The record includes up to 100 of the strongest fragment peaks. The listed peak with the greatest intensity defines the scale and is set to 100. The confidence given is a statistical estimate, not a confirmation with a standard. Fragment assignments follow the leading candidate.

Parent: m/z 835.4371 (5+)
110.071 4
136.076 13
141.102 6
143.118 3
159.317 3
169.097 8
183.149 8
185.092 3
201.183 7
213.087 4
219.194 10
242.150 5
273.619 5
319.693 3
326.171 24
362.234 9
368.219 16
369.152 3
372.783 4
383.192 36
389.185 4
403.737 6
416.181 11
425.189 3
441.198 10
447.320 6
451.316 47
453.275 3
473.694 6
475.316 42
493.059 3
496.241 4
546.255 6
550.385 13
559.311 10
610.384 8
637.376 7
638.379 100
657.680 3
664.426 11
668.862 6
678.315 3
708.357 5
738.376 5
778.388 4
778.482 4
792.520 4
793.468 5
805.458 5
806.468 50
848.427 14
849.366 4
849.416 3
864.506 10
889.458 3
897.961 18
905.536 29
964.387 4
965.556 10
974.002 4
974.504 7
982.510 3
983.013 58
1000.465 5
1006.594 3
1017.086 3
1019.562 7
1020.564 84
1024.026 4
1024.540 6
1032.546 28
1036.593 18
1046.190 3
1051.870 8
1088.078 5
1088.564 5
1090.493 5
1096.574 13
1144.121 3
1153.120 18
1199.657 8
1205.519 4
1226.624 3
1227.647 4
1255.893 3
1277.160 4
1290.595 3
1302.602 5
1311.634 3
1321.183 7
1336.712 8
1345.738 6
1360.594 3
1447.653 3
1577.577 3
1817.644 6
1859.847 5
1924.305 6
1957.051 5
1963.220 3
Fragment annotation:
638.38	b3
1020.56	b7
983.01	y15²⁺
806.47	b5
451.32	y1
475.32	b2
383.19	internal PAVD
905.54	b6
1032.55	y16²⁺
326.17	internal DPL
1036.59	y7
897.96	y13²⁺
1153.12	y18²⁺
848.43	y12²⁺
1096.57	y17²⁺
136.08	immonium Y
550.39	y2
416.18	internal TAEN
664.43	y3
864.51	y5
441.20	internal DPLD
965.56	y6
362.23	b1
610.38	a3
1051.87	y26³⁺
1336.71	y9
1199.66	y8
169.10	internal PA
1019.56	y7-NH3
974.50	y15-NH3²⁺
447.32	a2
668.86	y9²⁺
141.10	internal PA-CO
1024.54	y16-NH3²⁺+i
1345.74	b10
242.15	internal LQ
793.47	y4
778.48	a5
213.09	internal DP
110.07	immonium H
974.00	y15-H2O²⁺
1277.16	y20²⁺
389.19	internal M[Oxidation]LQ
1024.03	y16-NH3²⁺
1144.12	y18-H2O²⁺
1226.62	y19²⁺
889.46	y13-NH3²⁺
185.09	internal DP-CO
Peptide call: [iTRAQ8plex]-GIYPAVDPLDSTSTM[Oxidation]LQVGIVTEEHYATAENVK[iTRAQ8plex] (99%)
Mods: an iTRAQ 8-plex tag on the N-terminus, oxidation on M15 and an iTRAQ 8-plex tag on K33
Precursor error: +1.0 ppm
Bond coverage: 24 of 32

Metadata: The biological source of the sample is Phaeodactylum tricornutum. Sample details: material: cells; fraction: fraction 2. MS used: LTQ Orbitrap Velos.